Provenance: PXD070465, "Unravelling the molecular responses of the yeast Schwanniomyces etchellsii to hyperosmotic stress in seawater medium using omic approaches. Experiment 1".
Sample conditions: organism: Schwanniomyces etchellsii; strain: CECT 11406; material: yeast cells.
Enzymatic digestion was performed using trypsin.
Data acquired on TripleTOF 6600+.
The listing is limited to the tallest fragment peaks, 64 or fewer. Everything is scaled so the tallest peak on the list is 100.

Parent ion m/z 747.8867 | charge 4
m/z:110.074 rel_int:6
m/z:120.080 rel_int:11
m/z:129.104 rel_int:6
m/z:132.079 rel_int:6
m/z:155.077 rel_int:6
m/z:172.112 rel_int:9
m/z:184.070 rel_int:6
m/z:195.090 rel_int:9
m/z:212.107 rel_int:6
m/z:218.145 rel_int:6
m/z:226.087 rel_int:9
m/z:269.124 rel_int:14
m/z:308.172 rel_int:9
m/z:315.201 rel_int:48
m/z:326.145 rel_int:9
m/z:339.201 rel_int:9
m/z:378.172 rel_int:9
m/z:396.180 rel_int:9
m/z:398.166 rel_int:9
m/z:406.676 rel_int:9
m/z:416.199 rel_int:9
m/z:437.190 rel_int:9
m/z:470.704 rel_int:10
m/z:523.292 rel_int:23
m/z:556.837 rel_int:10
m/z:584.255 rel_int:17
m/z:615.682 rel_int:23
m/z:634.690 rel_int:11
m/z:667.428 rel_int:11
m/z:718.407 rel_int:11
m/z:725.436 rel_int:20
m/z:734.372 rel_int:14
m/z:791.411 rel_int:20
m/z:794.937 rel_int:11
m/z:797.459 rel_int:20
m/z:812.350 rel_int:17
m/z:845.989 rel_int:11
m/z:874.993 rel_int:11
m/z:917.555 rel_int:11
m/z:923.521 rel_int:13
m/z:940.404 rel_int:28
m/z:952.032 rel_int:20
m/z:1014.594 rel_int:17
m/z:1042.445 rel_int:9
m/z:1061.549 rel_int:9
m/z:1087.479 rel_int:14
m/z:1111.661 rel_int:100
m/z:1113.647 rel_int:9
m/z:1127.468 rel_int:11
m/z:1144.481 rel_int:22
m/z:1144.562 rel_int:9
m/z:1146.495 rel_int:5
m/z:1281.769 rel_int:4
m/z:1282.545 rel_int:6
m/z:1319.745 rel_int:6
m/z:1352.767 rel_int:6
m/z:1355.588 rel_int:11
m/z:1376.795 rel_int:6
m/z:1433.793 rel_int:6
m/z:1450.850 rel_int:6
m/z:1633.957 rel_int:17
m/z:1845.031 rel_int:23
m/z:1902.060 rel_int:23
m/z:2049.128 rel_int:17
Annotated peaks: y(3)+ +PAK at 315.201, y(9)+ at 917.555, y(10)+ +P at 1014.594, y(11)+ +P at 1111.661, y(13)+ +GI at 1281.769, y(15)++ +PA at 725.436, y(17)+ +PS at 1633.957, y(18)++ +G at 845.989, y(20)+ +PG at 1845.031, y(20)+++ at 615.682, y(21)+ +G at 1902.060, y(21)+++ at 634.690, y(22)+ +F at 2049.128, b(2)+ +GH at 195.090, b(4)+ +NQ at 437.190, b(5)+ +F at 584.255, b(7)+ +NN at 812.350, b(7)++ at 406.676, b(8)+ +Q at 940.404, b(8)++ at 470.704, b(9)+ +F at 1087.479, b(10)+ +G at 1144.481, b(13)+ +PGG at 1355.588, y(1)-H2O+ at 129.104, b(7)-NH3++ at 398.166, b(10)-NH3+ at 1127.468, int. GPGG at 269.124, int. HIG at 308.172, int. PAGI at 339.201, Imm-H at 110.074, Imm-F at 120.080
Leading candidate: GHNQFNNQFGPGGPSPAGIPPHIGPVVPAK
Probability correct: 99%
Other possibilities: none close
PTMs: none; Elemental formula: C136H202N40O37; Calculated mass: 2987.5155 Da; Mass error: +0.7 ppm; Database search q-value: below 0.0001; Order not shown by the fragments: G1-H2, N3-Q4, P11-G12, P14-S15, P16-A17, G18-I19, H22-V27, P28-K30